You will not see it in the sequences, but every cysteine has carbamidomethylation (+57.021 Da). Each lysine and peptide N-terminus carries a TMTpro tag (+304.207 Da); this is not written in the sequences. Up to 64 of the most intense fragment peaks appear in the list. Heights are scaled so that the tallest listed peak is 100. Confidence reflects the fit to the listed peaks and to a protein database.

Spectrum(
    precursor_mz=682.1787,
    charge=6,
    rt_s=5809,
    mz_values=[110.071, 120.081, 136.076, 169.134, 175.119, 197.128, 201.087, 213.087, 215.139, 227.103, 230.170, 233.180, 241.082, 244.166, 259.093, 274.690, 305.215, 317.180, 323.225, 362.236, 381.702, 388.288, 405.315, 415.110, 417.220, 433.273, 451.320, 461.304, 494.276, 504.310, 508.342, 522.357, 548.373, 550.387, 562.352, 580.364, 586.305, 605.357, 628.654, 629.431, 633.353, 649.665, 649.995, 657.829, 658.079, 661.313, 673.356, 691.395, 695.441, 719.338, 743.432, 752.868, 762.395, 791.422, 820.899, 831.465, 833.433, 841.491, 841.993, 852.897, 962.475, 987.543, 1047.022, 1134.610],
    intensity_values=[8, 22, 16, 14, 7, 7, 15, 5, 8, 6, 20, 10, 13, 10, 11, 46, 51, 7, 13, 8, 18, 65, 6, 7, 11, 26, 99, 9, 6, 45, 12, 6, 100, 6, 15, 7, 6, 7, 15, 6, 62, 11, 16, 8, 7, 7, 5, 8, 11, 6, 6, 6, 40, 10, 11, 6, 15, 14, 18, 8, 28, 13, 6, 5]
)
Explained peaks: 548.37: y2, 451.32: y1, 633.35: b4, 305.22: whole tag, 274.69: y2²⁺, 504.31: b3, 762.40: b5, 962.48: b7, 433.27: b2, 120.08: imm. F, 841.99: y9²⁺ iso1, 201.09: int AE, 833.43: b6, 562.35: int EK, 169.13: int PV-CO, 841.49: y9²⁺, 241.08: int EE-H2O, 987.54: int PVKQDD, 695.44: y3, 259.09: int EE, 791.42: int KQDD, 691.40: int EEK, 362.24: b1, 605.36: a4, 197.13: int PV, 743.43: y7²⁺, 629.43: int KPV
Candidates, best first:
1. GAAEEAELEDS[+79.9663]DDEEKPVKQDDFPK 99%
Calculated mass: 4087.0305 Da
Matched intensity: 65%
Bond coverage: 12 of 24
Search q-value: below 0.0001
Taxon: Homo sapiens
Precursor neutral mass: 4087.029 Da
Stretches of unproven order: L8-K16, P17-V18, K19-D22

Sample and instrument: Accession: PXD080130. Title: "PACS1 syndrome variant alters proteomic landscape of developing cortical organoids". The origin of the sample is Homo sapiens. Experimental condition: material: cortical organoids. The peptides result from digestion with trypsin. Setup: Orbitrap Fusion Lumos, HCD.